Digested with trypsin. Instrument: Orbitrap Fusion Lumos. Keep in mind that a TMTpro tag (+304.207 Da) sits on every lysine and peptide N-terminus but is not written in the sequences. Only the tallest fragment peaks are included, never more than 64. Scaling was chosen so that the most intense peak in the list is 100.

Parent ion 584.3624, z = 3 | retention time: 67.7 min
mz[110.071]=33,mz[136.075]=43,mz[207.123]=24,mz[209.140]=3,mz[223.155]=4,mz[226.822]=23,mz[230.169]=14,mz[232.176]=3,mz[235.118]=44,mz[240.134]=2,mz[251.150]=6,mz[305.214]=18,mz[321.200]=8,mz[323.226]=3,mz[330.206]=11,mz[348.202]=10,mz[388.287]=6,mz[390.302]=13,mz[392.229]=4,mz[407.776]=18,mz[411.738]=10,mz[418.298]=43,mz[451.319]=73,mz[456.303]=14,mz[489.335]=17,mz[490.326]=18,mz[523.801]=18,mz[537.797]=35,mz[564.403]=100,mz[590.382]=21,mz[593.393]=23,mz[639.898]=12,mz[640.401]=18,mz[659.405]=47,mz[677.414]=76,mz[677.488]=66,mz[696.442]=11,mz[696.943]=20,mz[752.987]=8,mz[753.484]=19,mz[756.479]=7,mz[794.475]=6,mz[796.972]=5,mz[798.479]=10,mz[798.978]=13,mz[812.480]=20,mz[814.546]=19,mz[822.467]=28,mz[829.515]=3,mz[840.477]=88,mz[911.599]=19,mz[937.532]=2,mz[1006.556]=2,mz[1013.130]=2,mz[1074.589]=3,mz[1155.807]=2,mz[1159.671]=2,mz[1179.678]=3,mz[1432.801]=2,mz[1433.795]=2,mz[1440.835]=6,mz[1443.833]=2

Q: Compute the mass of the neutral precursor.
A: That works out to 1750.065 Da: (m/z − 1.00728) × 3.

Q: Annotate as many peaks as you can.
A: 110.071 [immonium H], 136.075 [immonium Y], 207.123 [internal PH-CO], 223.155 [internal HL-CO], 235.118 [internal PH], 251.150 [internal HL], 305.214 [cleaved tag], 348.202 [internal PHL], 390.302 [a1], 407.776 [y4++], 418.298 [b1], 451.319 [y1], 456.303 [y5++], 489.335 [b2], 537.797 [b7++], 564.403 [y2], 590.382 [b3], 659.405 [b4-H2O], 677.414 [b4], 677.488 [y3], 812.480 [a5], 814.546 [y4], 822.467 [b5-H2O], 840.477 [b5], 911.599 [y5], 937.532 [b6], 1074.589 [b7]

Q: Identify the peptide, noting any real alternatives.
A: IATSYPHLLK (very high, 99%)

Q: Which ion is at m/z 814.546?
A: The peak at m/z 814.546 belongs to y4, i.e. the last 4 residues (HLLK), charge 1+.